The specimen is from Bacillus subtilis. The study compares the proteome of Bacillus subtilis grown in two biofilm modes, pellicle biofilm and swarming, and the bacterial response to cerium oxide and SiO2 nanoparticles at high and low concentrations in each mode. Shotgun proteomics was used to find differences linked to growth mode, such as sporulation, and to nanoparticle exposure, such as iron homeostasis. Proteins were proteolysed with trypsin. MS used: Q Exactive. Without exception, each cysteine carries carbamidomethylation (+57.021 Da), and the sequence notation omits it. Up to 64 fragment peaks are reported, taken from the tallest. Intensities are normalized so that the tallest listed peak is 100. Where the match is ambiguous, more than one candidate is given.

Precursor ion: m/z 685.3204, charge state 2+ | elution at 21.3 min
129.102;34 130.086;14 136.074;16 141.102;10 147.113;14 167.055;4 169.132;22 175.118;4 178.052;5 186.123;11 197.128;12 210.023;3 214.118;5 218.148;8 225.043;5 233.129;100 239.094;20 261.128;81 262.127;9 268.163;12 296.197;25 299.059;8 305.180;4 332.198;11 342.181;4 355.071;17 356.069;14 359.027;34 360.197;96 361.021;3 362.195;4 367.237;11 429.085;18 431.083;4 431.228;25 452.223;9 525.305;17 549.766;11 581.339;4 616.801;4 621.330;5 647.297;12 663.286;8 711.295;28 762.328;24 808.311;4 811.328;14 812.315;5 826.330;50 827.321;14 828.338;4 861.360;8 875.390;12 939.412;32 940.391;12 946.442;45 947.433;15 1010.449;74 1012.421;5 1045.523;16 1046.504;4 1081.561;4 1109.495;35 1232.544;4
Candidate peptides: {"M[Oxidation]LVAIDGSDM[Oxidation]SAK": "99%"}
PTMs: oxidation on M1 and oxidation on M10
Chemical formula: C55H96N14O22S2
Calculated monoisotopic mass: 1368.6265 Da
Error: -0.2 ppm
Explained intensity: 63%
Bond coverage: 9 of 12
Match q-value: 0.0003
Species: Bacillus subtilis
Observed mass: 1368.626 Da
Stretches of unproven order: M1-L2, G7-D9
Fragment matches: y1-18 at 129.102, y1-17 at 130.086, y1 at 147.113, b2-64 at 197.128, y2 at 218.148, a2 at 233.129, b2 at 261.128, b3-64 at 296.197, y3 at 305.180, a3 at 332.198, b3-18 at 342.181, b3 at 360.197, b4-64 at 367.237, b4 at 431.228, y4 at 452.223, y7-64 at 647.297, y7 at 711.295, y8-64 at 762.328, y8-18 at 808.311, y8 at 826.330, y9 at 939.412, y10 at 1010.449, y11-64 at 1045.523, y11 at 1109.495